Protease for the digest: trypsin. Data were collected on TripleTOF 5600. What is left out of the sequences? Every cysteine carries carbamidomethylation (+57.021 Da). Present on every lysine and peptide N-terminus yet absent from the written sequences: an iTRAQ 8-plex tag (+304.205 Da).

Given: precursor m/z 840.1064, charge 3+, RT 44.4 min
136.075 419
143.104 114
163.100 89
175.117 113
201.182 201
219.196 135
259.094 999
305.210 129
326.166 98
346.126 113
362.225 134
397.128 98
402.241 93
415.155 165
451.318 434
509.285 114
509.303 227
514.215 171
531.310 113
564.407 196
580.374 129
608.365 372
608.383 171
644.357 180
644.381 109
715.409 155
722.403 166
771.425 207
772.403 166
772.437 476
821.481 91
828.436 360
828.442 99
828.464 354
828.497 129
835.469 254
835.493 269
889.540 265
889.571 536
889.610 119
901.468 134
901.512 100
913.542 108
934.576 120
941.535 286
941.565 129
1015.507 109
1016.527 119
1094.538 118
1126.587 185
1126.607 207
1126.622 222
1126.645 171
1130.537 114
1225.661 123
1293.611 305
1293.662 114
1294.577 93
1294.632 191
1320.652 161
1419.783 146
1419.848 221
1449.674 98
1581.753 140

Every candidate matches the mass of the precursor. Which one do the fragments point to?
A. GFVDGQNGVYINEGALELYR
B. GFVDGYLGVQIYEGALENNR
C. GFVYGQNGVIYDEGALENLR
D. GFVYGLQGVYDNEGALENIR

Candidate D: GFVYGLQGVYDNEGALENIR. The number of matched b and y ions is 3 for A, 3 for B, 10 for C and 16 for D.

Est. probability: 99%
What each peak is: 175.117 = y_1 | 402.241 = y_3 | 644.381 = y_5 | 715.409 = y_6 | 772.437 = y_7 | 901.468 = y_8 | 1015.507 = y_9 | 1130.537 = y_10 | 1293.611 = y_11 | 1449.674 = y_13 | 362.225 = b_1 | 509.303 = b_2 | 608.365 = b_3 | 771.425 = b_4 | 828.464 = b_5 | 941.535 = b_6 | 1126.622 = b_8 | 1225.661 = b_9 | 580.374 = a_3 | 913.542 = a_6 | 136.075 = imm. Y | 305.210 = cleaved tag